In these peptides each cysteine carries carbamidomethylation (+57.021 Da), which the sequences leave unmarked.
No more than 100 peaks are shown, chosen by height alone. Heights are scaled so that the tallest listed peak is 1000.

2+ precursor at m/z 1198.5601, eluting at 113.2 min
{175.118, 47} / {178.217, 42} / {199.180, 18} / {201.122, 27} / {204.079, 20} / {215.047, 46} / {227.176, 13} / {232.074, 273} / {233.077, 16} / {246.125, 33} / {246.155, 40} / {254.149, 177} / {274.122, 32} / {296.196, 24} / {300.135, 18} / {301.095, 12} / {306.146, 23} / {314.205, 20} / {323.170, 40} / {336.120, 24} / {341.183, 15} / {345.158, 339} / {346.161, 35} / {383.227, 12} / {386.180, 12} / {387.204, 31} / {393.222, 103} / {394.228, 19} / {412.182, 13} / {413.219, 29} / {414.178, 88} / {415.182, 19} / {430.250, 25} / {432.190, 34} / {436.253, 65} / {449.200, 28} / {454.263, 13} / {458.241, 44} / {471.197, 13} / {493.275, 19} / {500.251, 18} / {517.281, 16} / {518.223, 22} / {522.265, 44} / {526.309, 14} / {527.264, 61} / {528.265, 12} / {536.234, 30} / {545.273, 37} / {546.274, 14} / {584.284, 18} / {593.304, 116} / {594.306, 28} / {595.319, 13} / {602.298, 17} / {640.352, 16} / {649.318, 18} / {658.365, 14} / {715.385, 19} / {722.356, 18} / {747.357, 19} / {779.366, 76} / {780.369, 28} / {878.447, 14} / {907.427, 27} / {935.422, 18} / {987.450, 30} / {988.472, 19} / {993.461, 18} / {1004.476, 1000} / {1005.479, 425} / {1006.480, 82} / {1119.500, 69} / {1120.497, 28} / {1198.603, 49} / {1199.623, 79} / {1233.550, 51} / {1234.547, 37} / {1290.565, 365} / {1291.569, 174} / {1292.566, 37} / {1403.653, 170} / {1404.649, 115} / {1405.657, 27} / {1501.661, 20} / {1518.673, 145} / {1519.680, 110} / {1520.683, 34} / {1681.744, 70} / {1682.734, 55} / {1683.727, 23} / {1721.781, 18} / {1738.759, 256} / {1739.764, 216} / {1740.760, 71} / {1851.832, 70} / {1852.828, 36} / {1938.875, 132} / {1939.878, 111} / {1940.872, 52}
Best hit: ACLISLGYDIGNDPQGEAEFAR
Conf.: near certain, 99%
Chemical formula: C103H158N28O36S; Error: -2.4 ppm; Intensity explained: 84%; Cleavages seen: 19 of 21; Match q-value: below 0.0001; Source protein: Alpha-actinin-1 (ACTN1, P12814); Position in protein: 773-794
Explained peaks:
* 1004.476 = y9
* 1005.479 = y9 13C
* 1290.565 = y12
* 345.158 = b3
* 232.074 = b2
* 1738.759 = y16
* 1739.764 = y16 13C
* 1291.569 = y12 13C
* 1403.653 = y13
* 1518.673 = y14
* 1938.875 = y18
* 593.304 = y5
* 1404.649 = y13 13C
* 1939.878 = y18 13C
* 1519.680 = y14 13C
* 393.222 = y3
* 1006.480 = y9 13C2
* 779.366 = y7
* 1740.760 = y16 13C2
* 1681.744 = y15
* 1851.832 = y17
* 1119.500 = y10
* 527.264 = b5-H2O
* 1682.734 = y15 13C
* 1940.872 = y18 13C2
* 1233.550 = y11
* 175.118 = y1
* 458.241 = b4
* 522.265 = y4
* 246.155 = y2
* 545.273 = b5
* 1234.547 = y11 13C
* 1292.566 = y12 13C2
* 1852.828 = y17 13C
* 346.161 = b3 13C
* 1520.683 = y14 13C2
* 246.125 = int CL-CO
* 274.122 = int CL
* 387.204 = int CLI
* 987.450 = y9-NH3
* 594.306 = y5 13C
* 1120.497 = y10 13C
* 449.200 = int LGYD
* 780.369 = y7 13C
* 201.122 = int IS
* 907.427 = y8
* 1405.657 = y13 13C2
* 296.196 = int LIS-H2O
* 336.120 = int GYD
* 1683.727 = y15 13C2
* 204.079 = a2
* 314.205 = int LIS
* 1501.661 = y14-NH3
* 394.228 = y3 13C
* 715.385 = b7
* 199.180 = int LI-CO
* 993.461 = b9
* 640.352 = b6-H2O
* 517.281 = a5
* 233.077 = b2 13C
* 546.274 = b5 13C
* 878.447 = b8
* 658.365 = b6
* 412.182 = int PQGE
* 227.176 = int LI
* 528.265 = b5-H2O 13C

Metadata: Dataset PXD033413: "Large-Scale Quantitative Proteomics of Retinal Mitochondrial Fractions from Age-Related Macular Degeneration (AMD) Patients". Derived from Homo sapiens. Protein digestion was performed with trypsin. Mass spectrometer: Orbitrap Fusion Lumos.